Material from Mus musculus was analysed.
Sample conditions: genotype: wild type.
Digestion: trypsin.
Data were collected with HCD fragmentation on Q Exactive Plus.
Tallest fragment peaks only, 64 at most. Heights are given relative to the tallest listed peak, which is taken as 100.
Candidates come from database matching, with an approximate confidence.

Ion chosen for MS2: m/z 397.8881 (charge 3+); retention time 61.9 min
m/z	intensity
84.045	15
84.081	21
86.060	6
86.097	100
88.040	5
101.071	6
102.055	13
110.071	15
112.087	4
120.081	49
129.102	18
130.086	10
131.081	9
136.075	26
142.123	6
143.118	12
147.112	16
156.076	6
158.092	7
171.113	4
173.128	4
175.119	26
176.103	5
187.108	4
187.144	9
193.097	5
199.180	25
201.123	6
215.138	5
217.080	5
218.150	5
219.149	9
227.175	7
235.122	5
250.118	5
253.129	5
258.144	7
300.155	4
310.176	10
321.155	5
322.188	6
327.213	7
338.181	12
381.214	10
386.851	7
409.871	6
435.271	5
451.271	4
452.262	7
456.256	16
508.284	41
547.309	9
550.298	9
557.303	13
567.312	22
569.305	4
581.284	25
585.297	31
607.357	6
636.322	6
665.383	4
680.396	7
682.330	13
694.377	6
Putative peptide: RGIEEVGIYR
Assignment confidence: near certain, 99%
Other possibilities: nothing close
Chemical formula: C52H86N16O16 | Explained intensity: 42% | Source protein: Active breakpoint cluster region-related protein (Abr, Q5SSL4) | Species: Mus musculus | Observed mass: 1190.642 Da | Order taken from the database: R1-I3, G7-I8
Annotated peaks: 86.10: Imm-L/I | 508.28: y4 | 585.30: b5 | 175.12: y1 | 136.08: Imm-Y | 456.26: b4 | 84.05: Imm-E-H2O | 557.30: a5 | 102.06: Imm-E | 338.18: y2 | 327.21: b3 | 158.09: y1-NH3 | 607.36: y5 | 321.16: y2-NH3 | 300.16: int. GIE | 112.09: Imm-R-NH3